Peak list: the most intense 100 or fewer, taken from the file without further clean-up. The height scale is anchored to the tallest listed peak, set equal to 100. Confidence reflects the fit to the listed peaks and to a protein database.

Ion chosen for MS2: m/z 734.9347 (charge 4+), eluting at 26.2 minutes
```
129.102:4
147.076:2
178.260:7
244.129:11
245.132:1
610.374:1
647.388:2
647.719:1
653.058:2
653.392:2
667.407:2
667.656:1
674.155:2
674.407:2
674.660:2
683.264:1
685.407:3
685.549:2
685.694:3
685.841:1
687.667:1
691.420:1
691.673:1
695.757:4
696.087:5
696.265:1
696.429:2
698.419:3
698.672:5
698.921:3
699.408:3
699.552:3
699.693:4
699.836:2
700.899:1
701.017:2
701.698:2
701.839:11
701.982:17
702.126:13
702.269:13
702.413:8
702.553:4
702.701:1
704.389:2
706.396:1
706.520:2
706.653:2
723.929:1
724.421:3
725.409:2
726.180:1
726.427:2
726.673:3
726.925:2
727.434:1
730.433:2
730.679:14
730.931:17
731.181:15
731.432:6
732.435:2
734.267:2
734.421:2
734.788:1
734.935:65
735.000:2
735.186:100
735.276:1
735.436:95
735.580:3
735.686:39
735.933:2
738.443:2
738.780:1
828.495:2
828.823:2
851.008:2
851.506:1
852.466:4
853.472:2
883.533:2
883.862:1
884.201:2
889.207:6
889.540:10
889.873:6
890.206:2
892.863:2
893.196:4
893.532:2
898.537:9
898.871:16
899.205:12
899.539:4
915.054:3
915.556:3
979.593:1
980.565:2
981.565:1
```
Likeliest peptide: SSHKTFRIKRFLAKKQKQNRPIPQ, 90%
Modified residues: none; Calculated monoisotopic mass: 2935.7097 Da; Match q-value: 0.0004; Protein's organism: Homo sapiens; Stretches of unproven order: H3-K14, P21-I22
Explained peaks: 147.076 = y1, 244.129 = y2, 245.132 = y2 iso1, 610.374 = y5, 653.058 = b16^3+, 653.392 = b16^3+ iso1, 691.420 = y22^4+, 691.673 = y22^4+ iso1, 695.757 = b17^3+, 696.087 = b17^3+ iso1, 730.433 = p-H2O^4+, 730.679 = p-NH3^4+, 730.931 = p-NH3^4+ iso1, 731.181 = p-NH3^4+ iso2, 731.432 = p-NH3^4+ iso3, 734.935 = p^4+, 735.186 = p^4+ iso1, 735.436 = p^4+ iso2, 735.686 = p^4+ iso3, 738.443 = b18^3+, 738.780 = b18^3+ iso1, 828.495 = b20^3+, 828.823 = b20^3+ iso1, 851.008 = b14^2+, 851.506 = b14^2+ iso1, 852.466 = y7, 853.472 = y7 iso1, 898.537 = b22^3+, 898.871 = b22^3+ iso1, 899.205 = b22^3+ iso2, 899.539 = b22^3+ iso3, 915.054 = b15^2+, 915.556 = b15^2+ iso1, 980.565 = y8, 981.565 = y8 iso1

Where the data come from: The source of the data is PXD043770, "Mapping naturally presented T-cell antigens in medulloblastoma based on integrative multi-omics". Sample origin: Homo sapiens. Recorded for this sample: material: brain tumor tissue; clinical group: medulloblastoma; extract: HLA class II immunoprecipitation (Tü39 and L243). The spectra come from peptides that were not subjected to protease digestion. Note that the data were acquired on Orbitrap Fusion Lumos with HCD fragmentation.